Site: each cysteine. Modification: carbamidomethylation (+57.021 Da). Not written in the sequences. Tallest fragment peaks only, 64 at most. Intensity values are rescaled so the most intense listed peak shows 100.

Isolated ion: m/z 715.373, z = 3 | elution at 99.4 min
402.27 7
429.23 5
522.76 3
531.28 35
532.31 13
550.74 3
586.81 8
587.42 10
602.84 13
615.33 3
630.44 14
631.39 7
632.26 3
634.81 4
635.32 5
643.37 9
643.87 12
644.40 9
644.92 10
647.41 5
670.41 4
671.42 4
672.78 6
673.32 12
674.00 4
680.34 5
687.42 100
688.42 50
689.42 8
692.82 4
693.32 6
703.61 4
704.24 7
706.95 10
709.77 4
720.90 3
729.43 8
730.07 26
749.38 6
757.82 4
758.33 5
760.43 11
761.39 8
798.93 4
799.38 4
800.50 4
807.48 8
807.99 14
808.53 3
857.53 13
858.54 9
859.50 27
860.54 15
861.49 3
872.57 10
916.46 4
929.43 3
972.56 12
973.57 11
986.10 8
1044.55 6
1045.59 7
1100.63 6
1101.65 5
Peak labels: 687.42 is y(6) | 688.42 is y(6) isotope | 531.28 is y(4) | 859.50 is b(7) | 860.54 is b(7) isotope | 630.44 is y(5) | 857.53 is y(8) | 972.56 is y(9) | 673.32 is b(12)^2 | 760.43 is b(6) | 643.37 is y(12)^2 | 729.43 is b(13)^2 | 586.81 is b(10)^2 | 402.27 is y(3) | 631.39 is y(5) isotope | 1100.63 is y(10) | 1044.55 is b(9) | 1101.65 is y(10) isotope | 647.41 is b(5) | 800.50 is y(7) | 916.46 is b(8) | 670.41 is y(6)-NH3
Ranking:
* FRLDDIVGQQDGIGVENLR: 0.99
Modifications: none
Calculated mass: 2143.1022 Da
Share of listed intensity explained: 55%
Backbone bonds with an ion: 12 of 18
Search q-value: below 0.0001
Taxon: Prymnesium parvum
Neutral mass: 2143.097 Da

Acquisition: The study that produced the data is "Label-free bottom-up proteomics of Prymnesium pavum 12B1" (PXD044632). Taxon: Prymnesium parvum. Proteins were cut into peptides with trypsin. The instrument was Orbitrap Fusion, and the fragmentation method was CID. Fragment m/z values are accurate only to about 0.5.